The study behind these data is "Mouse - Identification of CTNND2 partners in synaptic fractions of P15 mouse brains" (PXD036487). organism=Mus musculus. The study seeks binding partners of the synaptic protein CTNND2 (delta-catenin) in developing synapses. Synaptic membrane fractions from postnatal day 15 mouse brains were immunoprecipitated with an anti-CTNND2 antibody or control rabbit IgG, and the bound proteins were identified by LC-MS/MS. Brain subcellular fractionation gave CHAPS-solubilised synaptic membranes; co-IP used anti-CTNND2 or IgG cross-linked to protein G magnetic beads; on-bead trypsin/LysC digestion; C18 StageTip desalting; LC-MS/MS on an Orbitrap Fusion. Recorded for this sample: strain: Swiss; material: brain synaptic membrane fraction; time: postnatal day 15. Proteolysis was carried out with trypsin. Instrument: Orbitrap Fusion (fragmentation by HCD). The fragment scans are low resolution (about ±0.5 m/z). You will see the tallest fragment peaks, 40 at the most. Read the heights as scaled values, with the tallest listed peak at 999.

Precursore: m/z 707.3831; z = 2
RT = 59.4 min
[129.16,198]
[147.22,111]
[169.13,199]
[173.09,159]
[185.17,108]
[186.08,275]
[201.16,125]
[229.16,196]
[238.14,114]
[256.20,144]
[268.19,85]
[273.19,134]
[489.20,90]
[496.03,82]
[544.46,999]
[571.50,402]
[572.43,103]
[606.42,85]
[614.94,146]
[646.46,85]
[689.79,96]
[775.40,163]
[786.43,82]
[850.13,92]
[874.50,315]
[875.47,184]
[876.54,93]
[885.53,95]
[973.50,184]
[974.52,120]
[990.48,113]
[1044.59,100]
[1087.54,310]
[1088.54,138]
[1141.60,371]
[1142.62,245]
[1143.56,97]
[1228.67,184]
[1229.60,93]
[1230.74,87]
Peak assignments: 147.22 y1 +K, 646.46 y6, 775.40 y7 +E, 874.50 y8 +V, 973.50 y9 +V, 1044.59 y10 +A, 1141.60 y11 +P, 571.50 y11 2+, 1228.67 y12 +S, 614.94 y12 2+, 186.08 b2 +GQ, 273.19 b3 +S, 129.16 y1-H2O, 169.13 b2-NH3, 256.20 b3-NH3, 875.47 y8 iso1, 974.52 y9 iso1, 1142.62 y11 iso1, 1229.60 y12 iso1
Top hit: GQSPAVVEVAESLK (99%)
Mods: none
Calculated monoisotopic mass: 1412.7511 Da
Bond coverage: 8 of 13
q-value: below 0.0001